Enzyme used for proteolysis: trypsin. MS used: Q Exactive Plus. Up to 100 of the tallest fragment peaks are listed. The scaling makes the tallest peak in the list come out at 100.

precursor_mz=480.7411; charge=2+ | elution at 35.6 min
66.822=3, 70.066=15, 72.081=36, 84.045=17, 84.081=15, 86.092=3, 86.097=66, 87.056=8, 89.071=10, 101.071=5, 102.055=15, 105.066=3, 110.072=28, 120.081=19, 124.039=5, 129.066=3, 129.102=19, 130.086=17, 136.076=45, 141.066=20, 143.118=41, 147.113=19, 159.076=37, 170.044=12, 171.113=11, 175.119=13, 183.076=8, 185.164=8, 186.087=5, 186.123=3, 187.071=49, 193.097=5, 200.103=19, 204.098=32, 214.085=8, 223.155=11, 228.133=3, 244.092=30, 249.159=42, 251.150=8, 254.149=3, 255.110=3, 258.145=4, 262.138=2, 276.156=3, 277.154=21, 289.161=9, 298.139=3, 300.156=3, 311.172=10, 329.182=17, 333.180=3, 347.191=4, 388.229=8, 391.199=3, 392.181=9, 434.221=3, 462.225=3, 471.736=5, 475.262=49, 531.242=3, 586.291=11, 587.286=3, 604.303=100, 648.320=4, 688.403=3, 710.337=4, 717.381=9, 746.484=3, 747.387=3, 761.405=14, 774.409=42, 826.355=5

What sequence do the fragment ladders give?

The precursor, m/z 480.7411 with charge state 2+, has neutral mass 959.468 Da.

y series, C-terminal end first, starting from the mass of water plus a proton (19.018):
y1 175.119: +156.101 = R
y2 289.161: +114.042 = N
y3 388.229: +99.068 = V
y4 475.262: +87.033 = S
y5 604.303: +129.041 = E
y6 717.381: +113.078 = L/I
y7 774.409: +57.028 = G
MH+ minus the last y ion: 186.07 = perhaps W, or A + D, or E + G (order unknown)

In the b series, reading runs from the N-terminus and begins at a proton (1.007):
b? 187.071: +186.064 = perhaps W, or A + D, or E + G (order unknown)
b? 244.092: +57.021 = G

These steps get as far as <gap 186.064>GLESVNR, leaving the gaps open. I and L are not distinguished.

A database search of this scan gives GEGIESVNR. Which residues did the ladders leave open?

- GE: calculated 186.064, observed 186.064
The peptide's calculated mass is 959.467 Da.

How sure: very high, 99%
Peak labels: y1 (175.119), y2 (289.161), y3 (388.229), y4 (475.262), y5 (604.303), y6 (717.381), y7 (774.409), b2 (187.071), b3 (244.092), y5-H2O (586.291), a2 (159.076), parent-H2O++ (471.736), internal GI-CO (143.118), internal GI (171.113), internal EGI (300.156), imm. V (72.081), imm. E-H2O (84.045), imm. L/I (86.097), imm. N (87.056), imm. E (102.055)